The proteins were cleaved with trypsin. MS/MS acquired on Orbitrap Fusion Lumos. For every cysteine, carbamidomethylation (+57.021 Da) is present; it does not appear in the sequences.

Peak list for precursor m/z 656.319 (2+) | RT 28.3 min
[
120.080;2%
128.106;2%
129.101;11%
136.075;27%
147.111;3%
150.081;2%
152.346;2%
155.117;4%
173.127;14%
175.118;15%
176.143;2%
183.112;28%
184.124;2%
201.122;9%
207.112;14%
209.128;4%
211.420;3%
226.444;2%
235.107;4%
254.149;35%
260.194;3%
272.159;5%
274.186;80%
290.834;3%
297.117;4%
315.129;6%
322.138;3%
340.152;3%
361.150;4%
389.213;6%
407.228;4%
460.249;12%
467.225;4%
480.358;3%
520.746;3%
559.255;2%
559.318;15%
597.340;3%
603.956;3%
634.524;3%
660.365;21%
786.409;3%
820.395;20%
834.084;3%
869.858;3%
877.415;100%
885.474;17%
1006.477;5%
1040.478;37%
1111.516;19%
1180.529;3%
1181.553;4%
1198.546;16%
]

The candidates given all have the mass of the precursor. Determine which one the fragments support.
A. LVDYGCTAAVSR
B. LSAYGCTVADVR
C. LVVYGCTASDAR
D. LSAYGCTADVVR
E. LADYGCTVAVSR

The answer is B.

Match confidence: near certain, 99%
Labelled peaks: [(136.075, "imm. Y"), (173.127, "a2"), (175.118, "y1"), (183.112, "b2-H2O"), (201.122, "b2"), (207.112, "int(AY-CO)"), (235.107, "int(AY)"), (254.149, "b3-H2O"), (272.159, "b3"), (274.186, "y2"), (322.138, "int(SAY)"), (361.150, "int(CTV)"), (389.213, "y3"), (460.249, "y4"), (520.746, "y9++"), (559.318, "y5"), (660.365, "y6"), (820.395, "y7"), (877.415, "y8"), (1040.478, "y9"), (1111.516, "y10"), (1180.529, "y11-H2O"), (1198.546, "y11")]